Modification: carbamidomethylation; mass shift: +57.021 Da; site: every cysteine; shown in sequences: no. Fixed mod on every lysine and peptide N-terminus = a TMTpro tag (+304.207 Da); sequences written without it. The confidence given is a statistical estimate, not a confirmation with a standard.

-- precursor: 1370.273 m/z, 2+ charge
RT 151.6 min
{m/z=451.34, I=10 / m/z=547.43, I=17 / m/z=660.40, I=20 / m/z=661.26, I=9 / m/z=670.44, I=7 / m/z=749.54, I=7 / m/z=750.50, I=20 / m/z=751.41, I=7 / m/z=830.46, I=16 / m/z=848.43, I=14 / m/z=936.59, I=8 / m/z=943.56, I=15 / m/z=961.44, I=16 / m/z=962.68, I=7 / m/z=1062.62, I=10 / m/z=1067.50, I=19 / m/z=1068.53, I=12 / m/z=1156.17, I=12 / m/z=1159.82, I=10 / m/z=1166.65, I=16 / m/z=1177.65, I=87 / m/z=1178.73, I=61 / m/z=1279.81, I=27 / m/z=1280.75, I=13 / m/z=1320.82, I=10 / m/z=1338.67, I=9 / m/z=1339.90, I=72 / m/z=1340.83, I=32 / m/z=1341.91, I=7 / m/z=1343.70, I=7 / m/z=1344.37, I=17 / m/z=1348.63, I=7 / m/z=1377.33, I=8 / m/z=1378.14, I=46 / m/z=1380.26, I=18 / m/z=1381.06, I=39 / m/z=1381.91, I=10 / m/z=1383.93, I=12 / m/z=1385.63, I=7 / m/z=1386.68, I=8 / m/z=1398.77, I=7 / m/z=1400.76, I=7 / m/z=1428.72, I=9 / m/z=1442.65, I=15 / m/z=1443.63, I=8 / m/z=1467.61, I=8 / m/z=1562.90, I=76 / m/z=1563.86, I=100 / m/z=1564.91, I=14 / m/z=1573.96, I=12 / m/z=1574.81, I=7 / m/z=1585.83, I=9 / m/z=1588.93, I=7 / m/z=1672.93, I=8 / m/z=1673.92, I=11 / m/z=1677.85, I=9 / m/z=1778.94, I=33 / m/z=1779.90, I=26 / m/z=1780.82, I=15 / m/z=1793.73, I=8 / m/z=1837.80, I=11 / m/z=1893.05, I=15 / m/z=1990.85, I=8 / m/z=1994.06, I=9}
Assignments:
451.34  y1
750.50  y3
936.59  y5
1067.50  y6
1166.65  y7
1279.81  y8
1562.90  y11
1677.85  y12
1778.94  y13
660.40  b3
961.44  b6
1062.62  b7
1177.65  b8
1573.96  b12
1672.93  b13
830.46  b5-H2O
943.56  b6-H2O
1343.70  b10-H2O
547.43  b2 or y2-NH3
848.43  b5 or y4-NH3
661.26  b3 isotope
751.41  y3 isotope
1068.53  y6 isotope
1178.73  b8 isotope
1280.75  y8 isotope
1574.81  b12 isotope
1779.90  y13 isotope
Top candidate: ELLSTITDPSVIVMADWLK (secure)
Formula: C113[13C]14H209N23[15N]4O36S | Monoisotopic mass: 2738.5425 Da | Matched intensity: 49% | Bonds covered: 10 of 18 | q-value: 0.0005 | Protein: Oxysterol-binding protein-related protein 8 (OSBPL8, Q9BZF1) | Residues: 138-156 | Species: Homo sapiens

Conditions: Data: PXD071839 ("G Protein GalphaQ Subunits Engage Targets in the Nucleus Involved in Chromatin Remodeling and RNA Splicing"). Sample source (organism): Homo sapiens. Conditions of this sample: strain: HEK293A; material: cells; extract: streptavidin pulldown of biotinylated proteins; multiplexed conditions: Galphaq(Q209L)-TurboID, Galphaq(wild type)-TurboID, TurboID-CaaX control. The proteins had been digested by trypsin. MS/MS on Orbitrap Fusion, fragmentation by CID. Fragment tolerance: 0.5 m/z.